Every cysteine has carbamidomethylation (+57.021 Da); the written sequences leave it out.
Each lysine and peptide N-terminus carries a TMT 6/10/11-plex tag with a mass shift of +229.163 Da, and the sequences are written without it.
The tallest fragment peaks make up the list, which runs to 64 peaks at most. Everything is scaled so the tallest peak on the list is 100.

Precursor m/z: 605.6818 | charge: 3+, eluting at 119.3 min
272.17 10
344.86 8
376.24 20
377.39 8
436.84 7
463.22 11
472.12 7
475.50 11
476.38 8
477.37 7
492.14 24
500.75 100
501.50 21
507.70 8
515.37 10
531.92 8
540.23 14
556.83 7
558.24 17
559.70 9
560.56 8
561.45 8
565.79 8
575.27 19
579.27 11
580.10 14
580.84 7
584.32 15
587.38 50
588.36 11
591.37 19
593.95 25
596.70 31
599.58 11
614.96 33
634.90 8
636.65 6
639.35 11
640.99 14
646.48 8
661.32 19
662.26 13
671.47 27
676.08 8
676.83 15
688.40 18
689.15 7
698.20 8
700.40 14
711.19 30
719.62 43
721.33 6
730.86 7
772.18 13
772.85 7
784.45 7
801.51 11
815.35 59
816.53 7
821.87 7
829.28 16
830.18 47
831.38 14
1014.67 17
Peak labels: {"272.17": "y2", "344.86": "y5²⁺", "436.84": "y7²⁺", "500.75": "y8²⁺", "507.70": "b7²⁺", "558.24": "y9²⁺ or y4-NH3", "575.27": "y4", "587.38": "b3", "588.36": "b3+i", "614.96": "y10²⁺", "671.47": "y5-NH3", "688.40": "y5", "700.40": "b4", "784.45": "y6-NH3", "801.51": "y6", "815.35": "b5", "816.53": "b5+i", "1014.67": "b7"}
Leading candidate: ELDLDQAILFRPR (99%)
Modifications: only the fixed ones; Chemical formula: C79[13C]4H136N21[15N]O23; Monoisotopic mass: 1814.0253 Da; Precursor mass error: -1.0 ppm; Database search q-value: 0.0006; Protein match: DmX protein 2 (PAPYR_9463, A0ABQ8UBZ1); Residues: 3321-3333; Taxon: Paratrimastix pyriformis; Measured neutral mass: 1814.024 Da; Order taken from the database: E1-D3, F10-R11, P12-R13

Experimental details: Organism(s): Paratrimastix pyriformis. Sample conditions: material: cells; tmt channels: differential centrifugation subcellular fractions (LOPIT). Proteins were cut into peptides with trypsin. Which instrument and fragmentation? Orbitrap Fusion and CID. Fragment m/z values are accurate only to about 0.5.